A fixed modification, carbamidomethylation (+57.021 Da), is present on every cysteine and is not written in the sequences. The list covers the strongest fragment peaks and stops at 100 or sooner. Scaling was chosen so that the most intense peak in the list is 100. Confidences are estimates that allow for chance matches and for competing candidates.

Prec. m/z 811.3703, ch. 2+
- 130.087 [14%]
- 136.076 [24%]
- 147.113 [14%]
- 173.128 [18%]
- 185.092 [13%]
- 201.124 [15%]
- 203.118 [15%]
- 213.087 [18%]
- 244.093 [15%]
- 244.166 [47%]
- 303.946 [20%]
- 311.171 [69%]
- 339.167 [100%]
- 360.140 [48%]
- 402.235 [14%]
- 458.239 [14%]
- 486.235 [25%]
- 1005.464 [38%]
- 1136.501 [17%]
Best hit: [-17.0265]-QNLFMGEDQFNAPK (confidence 90%)
PTMs: cyclisation to pyroglutamate on the N-terminus
Chemical formula: C72H104N18O23S
Precursor error: +1.1 ppm
Matched intensity: 66%
From protein: Pantetheinase (VNN1, F6Z129)
Position in protein: 180-193
Fragment annotation: y1-NH3 (130.087); y1 (147.113); int DQ (244.093); y2 (244.166); a3 (311.171); b3 (339.167); a4 (458.239); b4 (486.235); y9 (1005.464); y10 (1136.501)

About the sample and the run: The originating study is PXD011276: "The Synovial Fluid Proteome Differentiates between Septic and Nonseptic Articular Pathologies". The biological source of the sample is Equus caballus. Sample conditions: material: synovial fluid; health: osteochondrosis; extract: ProteoMiner low-abundance protein enrichment, on-bead tryptic digest. Enzymatic digestion was performed using trypsin. The spectra were recorded on Q Exactive.